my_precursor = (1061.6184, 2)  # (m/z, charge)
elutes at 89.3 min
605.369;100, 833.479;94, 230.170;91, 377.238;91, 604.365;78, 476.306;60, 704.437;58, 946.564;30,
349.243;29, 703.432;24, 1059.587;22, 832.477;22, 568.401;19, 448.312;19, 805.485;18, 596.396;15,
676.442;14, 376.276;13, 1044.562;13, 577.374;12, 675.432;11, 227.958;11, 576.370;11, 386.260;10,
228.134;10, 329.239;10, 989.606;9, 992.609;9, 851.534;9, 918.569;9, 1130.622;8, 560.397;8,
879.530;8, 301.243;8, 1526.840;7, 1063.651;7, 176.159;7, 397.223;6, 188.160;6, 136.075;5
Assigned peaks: 230.17 tag ion, 301.24 a1, 329.24 b1, 376.28 y1, 386.26 b2, 560.40 y3, 568.40 a4, 596.40 b4, 851.53 a6, 879.53 b6, 992.61 b7, 1059.59 y8, 1063.65 b8, 1130.62 y9, 1526.84 y12
Assignment: [TMT6plex]-VGPLPWLAPATDDAIK[TMT6plex] (90%)
Bond coverage: 8 of 15
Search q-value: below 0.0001
Organism: Drosophila melanogaster

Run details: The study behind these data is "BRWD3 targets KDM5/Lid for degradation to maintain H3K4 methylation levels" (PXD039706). The origin of the sample is Drosophila melanogaster. Recorded for this sample: material: embryos; time: 18-24 h after egg laying; extract: anti-HA immunoprecipitation; mixed conditions: BRWD3-HA IP and Oregon-R control IP, 3 replicates each. Protein cleavage by trypsin. Spectra from Orbitrap Fusion, fragmentation method HCD.